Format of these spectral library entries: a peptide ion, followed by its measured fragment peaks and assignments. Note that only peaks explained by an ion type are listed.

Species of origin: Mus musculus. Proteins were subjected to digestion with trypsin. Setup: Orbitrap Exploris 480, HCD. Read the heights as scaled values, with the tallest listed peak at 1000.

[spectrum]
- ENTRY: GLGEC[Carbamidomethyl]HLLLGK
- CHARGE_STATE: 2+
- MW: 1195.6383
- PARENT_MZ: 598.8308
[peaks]
110.071(207) (immonium H) / 129.102(582) (y1-H2O) / 130.087(258) (y1-NH3) /
143.118(1000) (a2) / 147.113(419) (y1) / 171.113(424) (b2) /
204.134(986) (y2) / 228.135(369) (b3) / 317.219(350) (y3) /
420.744(194) (y7^2) / 430.303(197) (y4) / 513.775(713) (y9^2) /
767.347(314) (b7) / 840.483(363) (y7) / 880.435(506) (b8) /
969.506(174) (y8) / 993.518(235) (b9) / 1026.541(637) (y9)
Est. probability: 90%

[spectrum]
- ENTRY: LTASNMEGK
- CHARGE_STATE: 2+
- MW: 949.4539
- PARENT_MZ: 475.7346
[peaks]
129.102(182) (y1-H2O) / 130.086(69) (y1-NH3) / 145.097(73) (int(TA-CO)) /
147.113(227) (y1) / 173.093(55) (int(TA)) / 187.144(535) (a2) /
197.129(202) (b2-H2O) / 204.134(127) (y2) / 215.139(317) (b2) /
233.096(158) (int(ME-CO)) / 261.092(115) (int(ME)) / 268.166(65) (b3-H2O) /
315.168(59) (y3-H2O) / 333.180(71) (y3) / 464.222(71) (y4) /
578.265(94) (y5) / 665.294(372) (y6) / 718.323(62) (y7-H2O) /
736.329(1000) (y7) / 819.371(251) (y8-H2O) / 837.377(571) (y8)
Est. probability: 99%

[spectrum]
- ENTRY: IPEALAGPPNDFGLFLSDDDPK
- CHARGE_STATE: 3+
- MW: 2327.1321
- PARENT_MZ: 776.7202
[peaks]
120.081(1000) (immonium F) / 129.102(192) (y1-H2O) / 147.113(78) (y1) /
226.155(73) (y2-H2O) / 244.166(735) (y2) / 327.130(69) (int(PND)) /
411.225(120) (b4) / 424.182(156) (int(PPND)) / 474.222(78) (y4) /
524.310(216) (b5) / 539.283(96) (int(PEALAG)) / 595.347(244) (b6) /
628.271(77) (int(PPNDFG)) / 652.369(327) (b7) / 749.420(83) (b8) /
936.431(632) (y8) / 960.517(90) (b10) / 1049.519(117) (y9) /
1075.544(354) (b11) / 1106.537(323) (y10) / 1262.610(78) (b13-NH3) /
1279.634(432) (b13) / 1392.719(110) (b14)
Est. probability: 98%